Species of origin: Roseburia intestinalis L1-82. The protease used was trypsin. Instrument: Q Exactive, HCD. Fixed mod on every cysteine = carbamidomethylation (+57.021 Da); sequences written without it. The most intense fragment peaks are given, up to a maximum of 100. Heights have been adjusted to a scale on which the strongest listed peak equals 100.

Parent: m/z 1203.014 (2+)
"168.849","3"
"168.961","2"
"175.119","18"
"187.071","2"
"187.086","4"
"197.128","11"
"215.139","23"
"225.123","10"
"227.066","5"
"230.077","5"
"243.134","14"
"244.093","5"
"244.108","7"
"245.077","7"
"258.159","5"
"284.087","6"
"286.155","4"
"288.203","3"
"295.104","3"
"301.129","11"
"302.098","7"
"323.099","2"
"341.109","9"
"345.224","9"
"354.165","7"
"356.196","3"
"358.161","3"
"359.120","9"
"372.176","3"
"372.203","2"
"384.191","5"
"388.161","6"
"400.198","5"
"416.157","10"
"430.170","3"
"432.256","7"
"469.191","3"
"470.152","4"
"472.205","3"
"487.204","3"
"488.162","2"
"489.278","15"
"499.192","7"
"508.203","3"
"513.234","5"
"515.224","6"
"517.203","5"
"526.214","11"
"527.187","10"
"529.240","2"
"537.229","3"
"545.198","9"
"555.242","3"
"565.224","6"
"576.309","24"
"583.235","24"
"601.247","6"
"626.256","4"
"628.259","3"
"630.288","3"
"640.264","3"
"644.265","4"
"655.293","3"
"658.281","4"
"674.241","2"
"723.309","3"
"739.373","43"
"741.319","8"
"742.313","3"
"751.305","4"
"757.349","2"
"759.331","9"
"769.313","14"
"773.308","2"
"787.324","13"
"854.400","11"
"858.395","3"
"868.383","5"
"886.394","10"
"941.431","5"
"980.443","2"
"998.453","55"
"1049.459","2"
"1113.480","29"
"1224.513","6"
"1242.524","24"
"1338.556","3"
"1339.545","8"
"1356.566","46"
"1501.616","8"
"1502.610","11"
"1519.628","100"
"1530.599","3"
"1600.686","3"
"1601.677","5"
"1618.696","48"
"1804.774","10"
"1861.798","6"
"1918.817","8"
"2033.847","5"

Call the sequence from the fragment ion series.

Precursor m/z = 1203.014, charge = 2+, neutral mass = 2404.013 Da.

Here is the y series, read from the C-terminus and starting from water plus a proton (19.018):
y1 175.119: +156.101 = R
y2 288.203: +113.084 = L/I
y3 345.224: +57.021 = G
y4 432.256: +87.032 = S
y5 489.278: +57.022 = G
y6 576.309: +87.031 = S
y7 739.373: +163.064 = Y
y8 854.400: +115.027 = D
y9 941.431: +87.031 = S
y10 998.453: +57.022 = G
y11 1113.480: +115.027 = D
y12 1242.524: +129.044 = E
y13 1356.566: +114.042 = N
y14 1519.628: +163.062 = Y
y15 1618.696: +99.068 = V
y16 1804.774: +186.078 = W
y17 1861.798: +57.024 = G
y18 1918.817: +57.019 = G
y19 2033.847: +115.030 = D
Intact peptide (MH+) less the final y ion: 371.17 = a gap, left open

b ladder from the N-terminus, baseline proton = 1.007:
b2 243.134: +242.127 = possibly E + L/I, or K + N
b3 372.176: +129.042 = E
b4 487.204: +115.028 = D
b ion 601.247: +114.043 = tentatively N, or G + G
b ion 787.324: +186.077 = W
b ion 886.394: +99.070 = V
b ion 1049.459: +163.065 = Y

Result: {242.127}EDGGWVYNEDGSDYSGSGLR, incomplete where a mass is shown. Read L as L or I.

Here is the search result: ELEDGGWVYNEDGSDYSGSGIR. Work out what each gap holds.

EL accounts for the 242.127 gap (calc. 242.127).
The peptide's calculated mass is 2404.009 Da.

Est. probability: 0.99
What each peak is:
175.119 y_1
288.203 y_2
345.224 y_3
432.256 y_4
489.278 y_5
576.309 y_6
739.373 y_7
854.400 y_8
941.431 y_9
998.453 y_10
1113.480 y_11
1242.524 y_12
1356.566 y_13
1519.628 y_14
1618.696 y_15
1804.774 y_16
1861.798 y_17
1918.817 y_18
2033.847 y_19
243.134 b_2
372.176 b_3
487.204 b_4
601.247 b_6
787.324 b_7
886.394 b_8
1049.459 b_9
980.443 y_10-H2O
1224.513 y_12-H2O
1338.556 y_13-H2O
1339.545 y_13-NH3
1501.616 y_14-H2O
1502.610 y_14-NH3
1600.686 y_15-H2O
1601.677 y_15-NH3
225.123 b_2-H2O
354.165 b_3-H2O
469.191 b_4-H2O
526.214 b_5-H2O
583.235 b_6-H2O
769.313 b_7-H2O
868.383 b_8-H2O
215.139 a_2
759.331 a_7
858.395 a_8
227.066 int ED-H2O
230.077 int DGG
244.093 int NE
244.108 int GW
245.077 int ED
258.159 int WV-CO
284.087 int EDG-H2O
286.155 int WV
301.129 int GGW
302.098 int EDG
341.109 int NED-H2O
358.161 int LED
359.120 int NED
400.198 int GGWV
416.157 int DGGW